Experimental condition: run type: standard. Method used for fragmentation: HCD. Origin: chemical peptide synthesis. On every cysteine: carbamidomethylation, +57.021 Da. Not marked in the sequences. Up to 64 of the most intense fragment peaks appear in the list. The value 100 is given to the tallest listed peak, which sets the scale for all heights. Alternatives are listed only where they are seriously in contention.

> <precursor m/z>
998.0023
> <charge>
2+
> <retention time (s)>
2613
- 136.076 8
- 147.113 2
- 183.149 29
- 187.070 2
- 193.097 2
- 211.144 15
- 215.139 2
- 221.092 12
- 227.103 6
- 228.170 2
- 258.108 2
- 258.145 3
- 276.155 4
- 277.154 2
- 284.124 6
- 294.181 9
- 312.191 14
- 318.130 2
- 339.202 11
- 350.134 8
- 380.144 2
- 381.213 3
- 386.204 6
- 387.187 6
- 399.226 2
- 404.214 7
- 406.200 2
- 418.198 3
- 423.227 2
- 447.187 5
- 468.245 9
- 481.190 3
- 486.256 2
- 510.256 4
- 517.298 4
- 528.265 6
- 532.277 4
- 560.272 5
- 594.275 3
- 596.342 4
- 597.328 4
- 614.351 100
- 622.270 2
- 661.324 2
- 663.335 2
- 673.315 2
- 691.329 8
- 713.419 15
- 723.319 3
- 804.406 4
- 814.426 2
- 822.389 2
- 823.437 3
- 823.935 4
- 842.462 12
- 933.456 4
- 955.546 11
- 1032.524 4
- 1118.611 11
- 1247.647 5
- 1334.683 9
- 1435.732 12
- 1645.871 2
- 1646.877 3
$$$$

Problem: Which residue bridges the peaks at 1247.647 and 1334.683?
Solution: For a gap of 87.036, the match is serine (S), with residue mass 87.032.

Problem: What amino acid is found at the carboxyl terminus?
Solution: Lysine, K.

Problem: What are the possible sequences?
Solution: YGEPITSEYIEVPLQEK (almost certain)

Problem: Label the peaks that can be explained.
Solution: 147.113 [y1], 276.155 [y2], 404.214 [y3], 517.298 [y4], 614.351 [y5], 713.419 [y6], 842.462 [y7], 955.546 [y8], 1118.611 [y9], 1247.647 [y10], 1334.683 [y11], 1435.732 [y12], 1645.871 [y14], 823.437 [y14 2+], 221.092 [b2], 350.134 [b3], 447.187 [b4], 560.272 [b5], 661.324 [b6], 258.145 [y2-H2O], 386.204 [y3-H2O], 387.187 [y3-NH3], 596.342 [y5-H2O], 597.328 [y5-NH3], 814.426 [y14-H2O 2+], 193.097 [a2], 532.277 [a5], 183.149 [PI-CO internal], 187.070 [GE internal], 211.144 [PI internal], 215.139 [IT internal], 227.103 [EP internal], 258.108 [QE internal], 277.154 [YI internal], 284.124 [GEP internal], 294.181 [PIT-H2O internal], 312.191 [PIT internal], 318.130 [TSE internal], 339.202 [PLQ internal], 380.144 [SEY internal], 399.226 [PITS internal], 406.200 [EYI internal], 468.245 [PLQE internal], 481.190 [TSEY internal], 528.265 [PITSE internal], 691.329 [PITSEY internal], 136.076 [imm Y], 823.935 [y14 2+ isotope], 1646.877 [y14 isotope]

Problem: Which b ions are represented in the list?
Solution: b2, b3, b4, b5 and b6.

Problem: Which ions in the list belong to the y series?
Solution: y1, y2, y3, y4, y5, y6, y7, y8, y9, y10, y11, y12 and y14.

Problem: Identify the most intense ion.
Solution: The peak at m/z 614.351 is the ion y5, which here means the last 5 residues (PLQEK), charge 1+.